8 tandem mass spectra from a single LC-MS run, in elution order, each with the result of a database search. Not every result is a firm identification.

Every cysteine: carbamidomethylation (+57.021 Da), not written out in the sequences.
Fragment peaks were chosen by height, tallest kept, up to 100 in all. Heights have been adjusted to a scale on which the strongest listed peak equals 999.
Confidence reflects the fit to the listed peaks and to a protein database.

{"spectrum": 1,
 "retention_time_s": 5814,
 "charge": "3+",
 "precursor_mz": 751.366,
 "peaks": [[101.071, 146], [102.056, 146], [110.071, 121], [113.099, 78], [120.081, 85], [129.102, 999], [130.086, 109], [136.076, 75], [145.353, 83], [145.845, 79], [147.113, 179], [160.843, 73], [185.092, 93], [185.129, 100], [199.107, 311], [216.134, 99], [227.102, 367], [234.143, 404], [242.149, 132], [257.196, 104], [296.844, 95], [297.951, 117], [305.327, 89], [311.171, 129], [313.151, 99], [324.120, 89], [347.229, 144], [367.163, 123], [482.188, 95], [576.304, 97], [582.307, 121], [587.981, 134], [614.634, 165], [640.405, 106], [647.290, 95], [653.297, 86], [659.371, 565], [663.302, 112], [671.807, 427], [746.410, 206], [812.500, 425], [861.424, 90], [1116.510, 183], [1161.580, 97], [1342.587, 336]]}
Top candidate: KKAALQTAPES[+79.9663]ADDSPSQLSK
Confidence in the match: probable, 90%
Lower-ranked matches: KKAALQTAPESADDS[+79.9663]PSQLSK - unlikely, 5%
Same sequence; the site is what is uncertain.
Peak identities under the best match: 147.113: y1 | 234.143: y2 | 347.229: y3 | 659.371: y6 | 746.410: y7 | 861.424: y8 | 257.196: b2 | 129.102: b2++ | 640.405: b6 | 812.500: b8 | 130.086: y1-NH3 | 216.134: y2-H2O | 1116.510: y11-H3PO4 | 1342.587: y13-H3PO4 | 671.807: y13-H3PO4++ | 185.092: SP internal | 185.129: AL internal | 199.107: PE-CO internal | 227.102: PE internal | 242.149: LQ internal | 313.151: PSQ internal | 101.071: imm. Q | 102.056: imm. E

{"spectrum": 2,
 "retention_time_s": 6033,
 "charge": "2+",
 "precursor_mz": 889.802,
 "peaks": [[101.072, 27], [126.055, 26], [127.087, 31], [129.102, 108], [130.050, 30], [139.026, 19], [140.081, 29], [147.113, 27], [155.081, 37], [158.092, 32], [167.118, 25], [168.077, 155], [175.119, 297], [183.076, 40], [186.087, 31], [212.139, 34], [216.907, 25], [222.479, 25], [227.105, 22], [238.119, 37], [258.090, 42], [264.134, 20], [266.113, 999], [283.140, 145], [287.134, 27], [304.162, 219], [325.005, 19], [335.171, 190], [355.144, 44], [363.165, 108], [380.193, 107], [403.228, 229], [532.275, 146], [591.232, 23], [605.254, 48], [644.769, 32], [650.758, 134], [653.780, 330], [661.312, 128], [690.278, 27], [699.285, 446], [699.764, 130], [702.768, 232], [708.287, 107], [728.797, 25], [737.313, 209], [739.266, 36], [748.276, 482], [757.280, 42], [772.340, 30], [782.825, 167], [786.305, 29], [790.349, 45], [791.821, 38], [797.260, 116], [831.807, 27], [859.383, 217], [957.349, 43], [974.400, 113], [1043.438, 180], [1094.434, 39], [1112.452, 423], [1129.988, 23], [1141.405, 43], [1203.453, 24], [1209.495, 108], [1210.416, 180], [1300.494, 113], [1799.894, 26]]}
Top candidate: QGPPCS[+79.9663]DS[+79.9663]EEEVER
Confidence in the match: confident, 99%
Lower-ranked matches: none
Peak identities: 175.119: y1 | 304.162: y2 | 403.228: y3 | 532.275: y4 | 661.312: y5 | 790.349: y6 | 957.349: y7 | 797.260: y12++ | 186.087: b2 | 283.140: b3 | 380.193: b4 | 287.134: y2-NH3 | 772.340: y6-H2O | 859.383: y7-H3PO4 | 974.400: y8-H3PO4 | 1141.405: y9-H3PO4 | 748.276: y12-H3PO4++ | 168.077: b2-H2O | 266.113: b3-NH3 | 363.165: b4-NH3 | 101.072: a1 | 158.092: a2 | 127.087: GP-CO internal | 155.081: GP internal | 258.090: PC internal | 355.144: PPC internal

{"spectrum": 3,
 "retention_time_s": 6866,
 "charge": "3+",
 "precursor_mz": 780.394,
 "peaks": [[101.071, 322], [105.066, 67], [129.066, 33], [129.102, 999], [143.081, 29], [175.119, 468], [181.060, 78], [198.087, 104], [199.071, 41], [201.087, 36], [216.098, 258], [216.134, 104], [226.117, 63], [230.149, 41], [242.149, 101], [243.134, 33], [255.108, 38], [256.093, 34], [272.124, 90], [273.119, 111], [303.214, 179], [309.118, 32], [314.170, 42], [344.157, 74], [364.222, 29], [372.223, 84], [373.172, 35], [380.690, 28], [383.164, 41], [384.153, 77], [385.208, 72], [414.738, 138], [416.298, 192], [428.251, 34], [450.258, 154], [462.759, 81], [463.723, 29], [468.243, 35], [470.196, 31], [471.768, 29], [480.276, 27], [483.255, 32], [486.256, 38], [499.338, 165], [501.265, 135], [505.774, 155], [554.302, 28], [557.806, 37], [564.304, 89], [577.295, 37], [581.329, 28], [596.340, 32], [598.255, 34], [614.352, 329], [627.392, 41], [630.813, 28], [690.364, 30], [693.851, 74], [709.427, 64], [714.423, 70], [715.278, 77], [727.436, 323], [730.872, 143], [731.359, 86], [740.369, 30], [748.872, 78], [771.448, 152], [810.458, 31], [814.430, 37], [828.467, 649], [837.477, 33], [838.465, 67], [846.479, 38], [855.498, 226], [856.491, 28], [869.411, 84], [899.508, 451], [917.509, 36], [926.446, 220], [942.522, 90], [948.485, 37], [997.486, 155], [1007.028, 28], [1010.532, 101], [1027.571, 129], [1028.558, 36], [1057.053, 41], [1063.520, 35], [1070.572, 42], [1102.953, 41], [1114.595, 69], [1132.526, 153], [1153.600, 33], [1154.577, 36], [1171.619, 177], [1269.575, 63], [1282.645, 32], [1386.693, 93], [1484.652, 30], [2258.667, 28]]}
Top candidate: KTAAELLQSQGSQAGGSQT[+79.9663]LKR
Confidence in the match: probable, 95%
Lower-ranked matches: none
Peak identities: 175.119: y1 | 303.214: y2 | 416.298: y3 | 869.411: y7 | 926.446: y8 | 463.723: y8++ | 997.486: y9 | 1269.575: y12 | 230.149: b2 | 372.223: b4 | 501.265: b5 | 614.352: b6 | 727.436: b7 | 364.222: b7++ | 855.498: b8 | 428.251: b8++ | 942.522: b9 | 471.768: b9++ | 1070.572: b10 | 564.304: b11++ | 499.338: y4-H3PO4 | 627.392: y5-H3PO4 | 714.423: y6-H3PO4 | 771.448: y7-H3PO4 | 828.467: y8-H3PO4 | 414.738: y8-H3PO4++ | 899.508: y9-H3PO4 | 450.258: y9-H3PO4++ | 1027.571: y10-H3PO4 | 1114.595: y11-H3PO4 | 557.806: y11-H3PO4++ | 1171.619: y12-H3PO4 | 1386.693: y14-H3PO4 | 693.851: y14-H3PO4++ | 814.430: y16-H3PO4++ | 1057.053: y21-H3PO4++ | 483.255: b5-H2O | 596.340: b6-H2O | 709.427: b7-H2O | 837.477: b8-H2O | 838.465: b8-NH3 | 462.759: b9-H2O++ | 129.066: AG internal | 143.081: AA internal | 198.087: QS-H2O internal | 201.087: AE internal | 216.098: QS internal | 242.149: LQ internal | 243.134: EL internal | 255.108: SQG-H2O internal | 272.124: AAE internal | 273.119: SQG internal | 314.170: AEL internal | 344.157: QSQ internal | 373.172: TAAE internal | 385.208: AAEL internal | 101.071: imm. Q

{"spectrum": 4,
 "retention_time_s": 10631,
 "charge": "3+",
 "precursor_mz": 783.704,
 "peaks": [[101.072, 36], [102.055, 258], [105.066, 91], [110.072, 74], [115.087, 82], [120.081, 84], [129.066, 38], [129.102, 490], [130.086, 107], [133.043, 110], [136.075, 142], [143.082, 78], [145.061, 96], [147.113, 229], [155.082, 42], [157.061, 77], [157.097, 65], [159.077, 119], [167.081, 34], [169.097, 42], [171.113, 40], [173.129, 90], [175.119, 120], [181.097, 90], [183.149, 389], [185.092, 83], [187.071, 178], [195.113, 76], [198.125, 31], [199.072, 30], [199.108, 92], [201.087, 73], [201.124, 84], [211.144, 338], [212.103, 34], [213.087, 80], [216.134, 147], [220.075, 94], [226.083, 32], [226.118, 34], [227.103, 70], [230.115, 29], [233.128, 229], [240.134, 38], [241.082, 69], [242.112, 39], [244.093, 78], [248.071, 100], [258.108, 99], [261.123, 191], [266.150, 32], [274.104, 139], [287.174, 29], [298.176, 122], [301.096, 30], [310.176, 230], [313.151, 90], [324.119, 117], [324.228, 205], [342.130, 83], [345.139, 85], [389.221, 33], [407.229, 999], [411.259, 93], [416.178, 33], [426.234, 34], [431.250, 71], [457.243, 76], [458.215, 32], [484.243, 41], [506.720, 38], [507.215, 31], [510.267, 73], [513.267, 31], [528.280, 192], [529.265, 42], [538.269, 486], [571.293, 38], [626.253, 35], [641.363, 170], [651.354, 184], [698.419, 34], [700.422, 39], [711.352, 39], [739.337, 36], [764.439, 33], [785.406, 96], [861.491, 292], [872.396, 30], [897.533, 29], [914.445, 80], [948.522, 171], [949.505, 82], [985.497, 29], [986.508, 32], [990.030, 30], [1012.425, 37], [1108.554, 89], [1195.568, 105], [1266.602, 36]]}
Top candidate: SKS[+79.9663]TAALSGEAASCSPIIMPYK
Confidence in the match: possible, 55%
Lower-ranked matches: SKST[+79.9663]AALSGEAASCSPIIMPYK - unlikely, 35%; S[+79.9663]KSTAALSGEAASCSPIIMPYK - unlikely, 5%
Same sequence; the site is what is uncertain.
Peak identities under the best match: 147.113: y1 | 310.176: y2 | 407.229: y3 | 538.269: y4 | 651.354: y5 | 764.439: y6 | 861.491: y7 | 431.250: y7++ | 948.522: y8 | 1108.554: y9 | 216.134: b2 | 626.253: b6 | 739.337: b7 | 506.720: b10++ | 129.102: y1-H2O | 130.086: y1-NH3 | 389.221: y3-H2O | 261.123: y4-NH3++ | 198.125: b2-H2O | 199.108: b2-NH3 | 143.082: b3-H3PO4++ | 457.243: b5-H3PO4 | 528.280: b6-H3PO4 | 641.363: b7-H3PO4 | 985.497: b11-H3PO4 | 145.061: SG internal | 157.097: SP-CO internal | 159.077: AS internal | 167.081: SP-H2O internal | 173.129: LS-CO internal | 183.149: PI-CO internal | 185.092: SP internal | 187.071: GE internal | 201.087: EA internal | 201.124: LS internal | 211.144: PI internal | 212.103: AAS-H2O internal | 220.075: SC-CO internal | 230.115: AAS internal | 248.071: SC internal | 258.108: GEA internal | 274.104: SGE internal | 298.176: SPI internal | 324.228: PII internal | 345.139: SGEA internal | 411.259: SPII internal | 102.055: imm. E | 133.043: imm. C(cam) | 136.075: imm. Y | 986.508: b11-H3PO4 13C

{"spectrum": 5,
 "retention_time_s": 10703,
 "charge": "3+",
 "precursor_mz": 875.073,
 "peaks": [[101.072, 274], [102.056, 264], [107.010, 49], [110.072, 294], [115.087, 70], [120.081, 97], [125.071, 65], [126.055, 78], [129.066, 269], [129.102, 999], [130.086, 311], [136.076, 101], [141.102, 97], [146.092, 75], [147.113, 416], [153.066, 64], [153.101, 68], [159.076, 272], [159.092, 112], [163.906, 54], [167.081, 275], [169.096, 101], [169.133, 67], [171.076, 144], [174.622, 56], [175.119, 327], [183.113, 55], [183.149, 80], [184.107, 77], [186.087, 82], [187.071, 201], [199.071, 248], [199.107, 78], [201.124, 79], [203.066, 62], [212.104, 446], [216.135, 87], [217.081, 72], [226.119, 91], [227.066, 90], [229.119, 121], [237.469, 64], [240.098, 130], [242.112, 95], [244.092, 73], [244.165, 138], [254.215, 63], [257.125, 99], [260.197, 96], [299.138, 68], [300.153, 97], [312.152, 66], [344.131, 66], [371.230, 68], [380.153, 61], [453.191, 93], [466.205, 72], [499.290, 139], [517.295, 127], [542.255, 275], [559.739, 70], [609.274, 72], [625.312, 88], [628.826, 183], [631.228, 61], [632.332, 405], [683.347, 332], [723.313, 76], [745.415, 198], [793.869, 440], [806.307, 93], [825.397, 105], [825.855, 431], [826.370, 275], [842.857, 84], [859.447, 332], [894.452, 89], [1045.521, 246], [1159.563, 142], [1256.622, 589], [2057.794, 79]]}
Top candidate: DASKAS[+79.9663]PSVSTAGQPNWNLDEQLK
Confidence in the match: probable, 85%
Lower-ranked matches: DAS[+79.9663]KASPSVSTAGQPNWNLDEQLK - unlikely, 10%
Same sequence; the site is what is uncertain.
Peak identities under the best match: 147.113: y1 | 260.197: y2 | 517.295: y4 | 632.332: y5 | 745.415: y6 | 859.447: y7 | 1045.521: y8 | 1159.563: y9 | 1256.622: y10 | 628.826: y10++ | 187.071: b2 | 129.102: y1-H2O | 130.086: y1-NH3 | 371.230: y3-NH3 | 499.290: y4-H2O | 542.255: b6-H3PO4 | 806.307: b8-H2O | 825.397: b9-H3PO4 | 453.191: b9-H2O++ | 159.076: a2 | 257.125: AGQ internal | 625.312: PNWNL internal | 101.072: imm. Q | 102.056: imm. E | 159.092: imm. W

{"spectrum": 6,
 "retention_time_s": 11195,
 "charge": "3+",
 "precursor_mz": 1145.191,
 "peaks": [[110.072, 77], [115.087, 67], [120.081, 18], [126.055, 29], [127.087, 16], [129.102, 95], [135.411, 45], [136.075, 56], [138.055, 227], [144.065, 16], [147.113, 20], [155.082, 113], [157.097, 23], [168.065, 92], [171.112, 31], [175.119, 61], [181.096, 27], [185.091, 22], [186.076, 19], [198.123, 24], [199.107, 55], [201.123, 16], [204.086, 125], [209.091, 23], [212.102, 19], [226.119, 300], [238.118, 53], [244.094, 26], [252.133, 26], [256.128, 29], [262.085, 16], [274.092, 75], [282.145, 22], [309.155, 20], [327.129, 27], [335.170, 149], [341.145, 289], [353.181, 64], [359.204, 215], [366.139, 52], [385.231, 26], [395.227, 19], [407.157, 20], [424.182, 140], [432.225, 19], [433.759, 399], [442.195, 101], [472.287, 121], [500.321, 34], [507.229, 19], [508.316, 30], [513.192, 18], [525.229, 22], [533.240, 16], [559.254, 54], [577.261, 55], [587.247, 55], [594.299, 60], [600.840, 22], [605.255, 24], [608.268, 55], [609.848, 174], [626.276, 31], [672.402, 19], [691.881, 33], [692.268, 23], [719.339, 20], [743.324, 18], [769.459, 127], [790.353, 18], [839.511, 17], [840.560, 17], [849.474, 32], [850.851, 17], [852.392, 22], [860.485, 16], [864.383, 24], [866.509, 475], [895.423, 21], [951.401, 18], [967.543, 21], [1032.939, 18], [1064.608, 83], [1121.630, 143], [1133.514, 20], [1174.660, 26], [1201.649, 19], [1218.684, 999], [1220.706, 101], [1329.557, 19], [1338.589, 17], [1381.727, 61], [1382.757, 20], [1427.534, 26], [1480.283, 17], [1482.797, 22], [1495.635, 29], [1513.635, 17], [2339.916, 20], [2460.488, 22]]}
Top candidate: T[+79.9663]SSDSALHTSVM[+15.9949]NPSPQDTYPGPTPPSILPSR
Confidence in the match: unlikely, 25%
Lower-ranked matches: TSSDS[+79.9663]ALHTSVM[+15.9949]NPSPQDTYPGPTPPSILPSR - unlikely, 20%; TSS[+79.9663]DSALHTSVM[+15.9949]NPSPQDTYPGPTPPSILPSR - unlikely, 15%; TS[+79.9663]SDSALHTSVM[+15.9949]NPSPQDTYPGPTPPSILPSR - unlikely, 10%
Same sequence; the site is what is uncertain.
Peak identities under the best match: 175.119: y1 | 359.204: y3 | 472.287: y4 | 672.402: y6 | 769.459: y7 | 385.231: y7++ | 866.509: y8 | 433.759: y8++ | 1064.608: y10 | 1121.630: y11 | 1218.684: y12 | 609.848: y12++ | 1482.797: y14 | 1427.534: b13 | 849.474: y8-NH3 | 1201.649: y12-NH3 | 600.840: y12-H2O++ | 608.268: b12-H3PO4++ | 127.087: PG-CO internal | 155.082: PG internal | 157.097: PS-CO internal | 171.112: PT-CO internal | 181.096: PT-H2O internal | 185.091: PS internal | 198.123: PQ-CO internal | 199.107: PT internal | 201.123: SI internal | 212.102: NP internal | 226.119: PQ internal | 238.118: GPT-H2O internal | 244.094: QD internal | 252.133: PGP internal | 256.128: GPT internal | 262.085: M[+15.9949]N internal | 282.145: PSP internal | 341.145: PQD internal | 353.181: PGPT internal | 395.227: PPSI internal | 442.195: PQDT internal | 508.316: PPSIL internal | 525.229: PSPQD internal | 605.255: PQDTY internal | 626.276: PSPQDT internal | 110.072: imm. H | 136.075: imm. Y

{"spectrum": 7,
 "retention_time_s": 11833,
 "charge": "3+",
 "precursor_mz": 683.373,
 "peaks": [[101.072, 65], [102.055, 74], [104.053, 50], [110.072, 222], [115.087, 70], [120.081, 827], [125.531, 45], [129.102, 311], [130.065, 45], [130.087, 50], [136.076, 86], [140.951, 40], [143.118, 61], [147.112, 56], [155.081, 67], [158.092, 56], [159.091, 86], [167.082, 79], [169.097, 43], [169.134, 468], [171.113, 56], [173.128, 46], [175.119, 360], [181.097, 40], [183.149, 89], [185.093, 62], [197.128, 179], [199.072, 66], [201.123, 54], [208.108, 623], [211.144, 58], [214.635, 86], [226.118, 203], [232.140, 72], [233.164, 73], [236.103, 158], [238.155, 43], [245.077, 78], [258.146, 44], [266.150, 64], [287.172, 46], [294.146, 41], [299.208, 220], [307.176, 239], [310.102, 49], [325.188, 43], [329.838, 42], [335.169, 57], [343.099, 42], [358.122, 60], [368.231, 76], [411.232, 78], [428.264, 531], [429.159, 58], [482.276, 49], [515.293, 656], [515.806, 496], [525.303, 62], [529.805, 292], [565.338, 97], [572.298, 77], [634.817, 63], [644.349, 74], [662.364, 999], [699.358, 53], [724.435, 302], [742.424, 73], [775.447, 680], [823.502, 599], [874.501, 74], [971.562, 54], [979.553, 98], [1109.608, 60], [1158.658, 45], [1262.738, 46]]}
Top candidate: KGLPLGSAVSS[+79.9663]PVLFSPVGR
Confidence in the match: possible, 50%
Lower-ranked matches: KGLPLGSAVS[+79.9663]SPVLFSPVGR - possible, 45%
Same sequence; the site is what is uncertain.
Peak identities under the best match: 175.119: y1 | 232.140: y2 | 428.264: y4 | 214.635: y4++ | 515.293: y5 | 662.364: y6 | 775.447: y7 | 971.562: y9 | 299.208: b3 | 724.435: b8 | 823.502: b9 | 158.092: y1-NH3 | 411.232: y4-NH3 | 644.349: y6-H2O | 169.097: b2-NH3 | 979.553: b11-H3PO4 | 143.118: GL-CO internal | 167.082: SP-H2O internal | 169.134: PV-CO internal | 171.113: GL internal | 183.149: LP-CO internal | 185.093: SP internal | 197.128: PV internal | 211.144: LP internal | 258.146: LGS internal | 525.303: PLGSAV internal | 120.081: imm. F

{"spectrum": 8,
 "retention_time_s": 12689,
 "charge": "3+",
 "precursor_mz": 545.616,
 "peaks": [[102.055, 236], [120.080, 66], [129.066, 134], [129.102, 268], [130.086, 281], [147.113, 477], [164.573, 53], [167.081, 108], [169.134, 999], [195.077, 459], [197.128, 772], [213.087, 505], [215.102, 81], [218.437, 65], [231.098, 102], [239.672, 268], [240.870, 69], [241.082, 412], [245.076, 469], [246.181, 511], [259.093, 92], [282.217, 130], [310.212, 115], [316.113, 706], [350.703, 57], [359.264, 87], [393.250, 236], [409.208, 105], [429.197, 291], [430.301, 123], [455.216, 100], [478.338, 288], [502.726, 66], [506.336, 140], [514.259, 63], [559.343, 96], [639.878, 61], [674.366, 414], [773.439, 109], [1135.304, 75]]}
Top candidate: EEPVLT[+79.9663]LVDEAIVK
Confidence in the match: confident, 99%
Lower-ranked matches: none
Peak identities: 147.113: y1 | 246.181: y2 | 359.264: y3 | 430.301: y4 | 559.343: y5 | 674.366: y6 | 773.439: y7 | 259.093: b2 | 455.216: b4 | 129.102: y1-H2O | 130.086: y1-NH3 | 241.082: b2-H2O | 102.055: a1 | 231.098: a2 | 310.212: PVL internal | 316.113: DEA internal | 429.197: DEAI internal

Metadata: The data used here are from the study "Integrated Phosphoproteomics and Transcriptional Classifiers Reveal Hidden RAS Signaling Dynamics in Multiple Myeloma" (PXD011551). Organism: Homo sapiens. Recorded for this sample: health: multiple myeloma; strain: MM.1S; extract: phosphopeptide enrichment (Fe3+-IMAC). Digestion protease: trypsin. Setup: Q Exactive Plus, HCD.